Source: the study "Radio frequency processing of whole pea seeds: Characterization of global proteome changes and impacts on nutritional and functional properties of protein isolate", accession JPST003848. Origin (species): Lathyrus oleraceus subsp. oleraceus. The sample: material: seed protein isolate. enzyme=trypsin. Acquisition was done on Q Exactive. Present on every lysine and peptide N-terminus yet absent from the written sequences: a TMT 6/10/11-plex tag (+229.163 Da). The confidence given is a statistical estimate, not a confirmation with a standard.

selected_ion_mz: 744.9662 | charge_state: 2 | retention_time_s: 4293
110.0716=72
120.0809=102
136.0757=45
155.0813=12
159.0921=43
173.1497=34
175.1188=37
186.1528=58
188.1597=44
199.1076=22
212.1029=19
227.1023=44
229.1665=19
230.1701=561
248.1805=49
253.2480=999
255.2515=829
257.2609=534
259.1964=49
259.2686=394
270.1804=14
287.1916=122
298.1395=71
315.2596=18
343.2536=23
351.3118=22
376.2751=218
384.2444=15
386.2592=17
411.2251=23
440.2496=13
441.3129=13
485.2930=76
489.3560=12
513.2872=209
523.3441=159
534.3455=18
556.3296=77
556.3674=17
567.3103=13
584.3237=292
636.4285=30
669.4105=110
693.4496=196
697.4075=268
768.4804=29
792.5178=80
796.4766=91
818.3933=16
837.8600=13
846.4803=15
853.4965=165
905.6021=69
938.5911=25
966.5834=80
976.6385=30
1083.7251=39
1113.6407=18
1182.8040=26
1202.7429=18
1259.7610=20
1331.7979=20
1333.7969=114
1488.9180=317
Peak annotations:
- 120.0809: imm F
- 230.1701: intact tag
- 259.1964: a1
- 270.1804: internal LVG
- 287.1916: b1
- 298.1395: internal PEA
- 376.2751: y1
- 384.2444: b2
- 411.2251: internal PEAL
- 485.2930: a3
- 513.2872: b3
- 523.3441: y2
- 556.3296: a4
- 567.3103: internal PEALVG
- 584.3237: b4
- 636.4285: y3
- 669.4105: a5
- 693.4496: y4
- 697.4075: b5
- 768.4804: a6
- 792.5178: y5
- 796.4766: b6
- 853.4965: b7
- 905.6021: y6
- 938.5911: a8
- 966.5834: b8
- 976.6385: y7
- 1113.6407: b9
- 1202.7429: y9
- 1488.9180: p
Putative peptide: GPEALVGIFK
Match confidence: almost certain, 99%
Elemental formula: C65[13C]8H119N13[15N]2O17 | Calculated monoisotopic mass: 1487.9117 Da | Precursor mass error: +4.1 ppm | Bond coverage: 9 of 9 | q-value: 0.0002 | Protein: Enoyl reductase (ER) domain-containing protein (KIW84_046204, A0A9D4XML2) | Residues: 321-330 | Measured neutral mass: 1487.918 Da